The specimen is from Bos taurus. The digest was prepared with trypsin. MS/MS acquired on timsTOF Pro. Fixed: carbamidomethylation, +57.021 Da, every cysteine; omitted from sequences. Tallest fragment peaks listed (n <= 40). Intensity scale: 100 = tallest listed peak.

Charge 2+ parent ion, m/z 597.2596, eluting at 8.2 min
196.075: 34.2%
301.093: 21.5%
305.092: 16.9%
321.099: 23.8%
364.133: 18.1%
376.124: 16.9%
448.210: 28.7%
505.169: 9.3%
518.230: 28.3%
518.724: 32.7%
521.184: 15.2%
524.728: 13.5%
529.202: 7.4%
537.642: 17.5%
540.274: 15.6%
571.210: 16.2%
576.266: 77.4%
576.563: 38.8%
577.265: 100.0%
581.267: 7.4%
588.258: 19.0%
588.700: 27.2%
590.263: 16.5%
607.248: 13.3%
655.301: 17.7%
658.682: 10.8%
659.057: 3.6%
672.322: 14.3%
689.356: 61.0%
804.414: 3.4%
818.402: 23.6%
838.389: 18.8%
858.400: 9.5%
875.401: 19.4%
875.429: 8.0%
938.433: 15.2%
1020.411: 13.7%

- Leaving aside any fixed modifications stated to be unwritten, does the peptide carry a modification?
  No modification to report.

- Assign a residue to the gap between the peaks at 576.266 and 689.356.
  Gap: 113.090 | Match: leucine or isoleucine (L/I) | Residue mass: 113.084

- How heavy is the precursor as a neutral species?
  That works out to 1192.505 Da: (m/z − 1.00728) × 2.

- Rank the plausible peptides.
  ASCGELQADSR - 0.99

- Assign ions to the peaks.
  [(448.210, "y4"), (576.266, "y5"), (689.356, "y6"), (818.402, "y7"), (875.429, "y8"), (518.230, "y9^2+"), (376.124, "b4"), (505.169, "b5"), (672.322, "y6-NH3"), (858.400, "y8-NH3"), (301.093, "b3-H2O"), (588.258, "p-H2O^2+"), (305.092, "internal SCG")]

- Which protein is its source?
  Glucose-6-phosphate 1-dehydrogenase (G6PD, A0AAA9SCJ6), residues 5 to 15.